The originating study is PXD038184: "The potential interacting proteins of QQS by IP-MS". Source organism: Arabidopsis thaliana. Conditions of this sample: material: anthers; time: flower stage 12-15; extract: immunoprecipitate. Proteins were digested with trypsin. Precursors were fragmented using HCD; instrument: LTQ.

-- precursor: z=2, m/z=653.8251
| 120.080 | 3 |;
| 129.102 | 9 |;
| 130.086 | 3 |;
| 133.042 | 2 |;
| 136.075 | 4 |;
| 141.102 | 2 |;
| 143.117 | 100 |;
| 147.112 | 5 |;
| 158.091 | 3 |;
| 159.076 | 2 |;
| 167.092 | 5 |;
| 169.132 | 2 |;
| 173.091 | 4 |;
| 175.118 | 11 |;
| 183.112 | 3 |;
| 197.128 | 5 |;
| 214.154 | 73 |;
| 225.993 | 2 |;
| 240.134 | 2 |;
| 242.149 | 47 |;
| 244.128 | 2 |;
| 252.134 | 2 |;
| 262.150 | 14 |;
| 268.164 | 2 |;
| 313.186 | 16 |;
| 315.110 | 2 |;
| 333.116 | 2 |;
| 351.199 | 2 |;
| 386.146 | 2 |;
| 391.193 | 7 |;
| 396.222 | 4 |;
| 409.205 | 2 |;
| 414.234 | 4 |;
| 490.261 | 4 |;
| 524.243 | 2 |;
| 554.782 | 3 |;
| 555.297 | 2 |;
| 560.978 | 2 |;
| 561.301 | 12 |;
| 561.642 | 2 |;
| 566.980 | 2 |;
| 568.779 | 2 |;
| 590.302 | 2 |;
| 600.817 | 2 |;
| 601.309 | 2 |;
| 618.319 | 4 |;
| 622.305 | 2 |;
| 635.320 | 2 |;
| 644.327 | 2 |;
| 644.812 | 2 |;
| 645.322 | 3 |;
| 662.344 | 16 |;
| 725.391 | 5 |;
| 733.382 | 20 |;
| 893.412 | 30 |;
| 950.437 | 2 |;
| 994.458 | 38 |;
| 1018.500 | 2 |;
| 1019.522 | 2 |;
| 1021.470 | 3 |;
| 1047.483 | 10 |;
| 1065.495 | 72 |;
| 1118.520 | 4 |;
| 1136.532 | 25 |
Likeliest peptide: (cam)-LAATC(cam)ATAVESR
Match probability: 80%
Neutral mass: 1305.636 Da
Fragment matches:
| 120.080 | 3 | = ?;
| 129.102 | 9 | = ?;
| 130.086 | 3 | = ?;
| 133.042 | 2 | = C(cam) immonium;
| 136.075 | 4 | = ?;
| 141.102 | 2 | = ?;
| 143.117 | 100 | = a1;
| 147.112 | 5 | = ?;
| 158.091 | 3 | = y1-17;
| 159.076 | 2 | = ?;
| 167.092 | 5 | = ?;
| 169.132 | 2 | = ?;
| 173.091 | 4 | = int. AT;
| 175.118 | 11 | = y1;
| 183.112 | 3 | = ?;
| 197.128 | 5 | = ?;
| 214.154 | 73 | = a2;
| 225.993 | 2 | = ?;
| 240.134 | 2 | = ?;
| 242.149 | 47 | = b2;
| 244.128 | 2 | = int. AAT;
| 252.134 | 2 | = ?;
| 262.150 | 14 | = y2;
| 268.164 | 2 | = ?;
| 313.186 | 16 | = b3;
| 315.110 | 2 | = ?;
| 333.116 | 2 | = ?;
| 351.199 | 2 | = ?;
| 386.146 | 2 | = ?;
| 391.193 | 7 | = y3;
| 396.222 | 4 | = b4-18;
| 409.205 | 2 | = ?;
| 414.234 | 4 | = b4;
| 490.261 | 4 | = y4;
| 524.243 | 2 | = y10-18^2;
| 554.782 | 3 | = ?;
| 555.297 | 2 | = ?;
| 560.978 | 2 | = ?;
| 561.301 | 12 | = y5;
| 561.642 | 2 | = ?;
| 566.980 | 2 | = ?;
| 568.779 | 2 | = ?;
| 590.302 | 2 | = ?;
| 600.817 | 2 | = ?;
| 601.309 | 2 | = ?;
| 618.319 | 4 | = ?;
| 622.305 | 2 | = ?;
| 635.320 | 2 | = ?;
| 644.327 | 2 | = y6-18;
| 644.812 | 2 | = prec-18^2;
| 645.322 | 3 | = ?;
| 662.344 | 16 | = y6;
| 725.391 | 5 | = ?;
| 733.382 | 20 | = y7;
| 893.412 | 30 | = y8;
| 950.437 | 2 | = ?;
| 994.458 | 38 | = y9;
| 1018.500 | 2 | = ?;
| 1019.522 | 2 | = ?;
| 1021.470 | 3 | = ?;
| 1047.483 | 10 | = y10-18;
| 1065.495 | 72 | = y10;
| 1118.520 | 4 | = y11-18;
| 1136.532 | 25 | = y11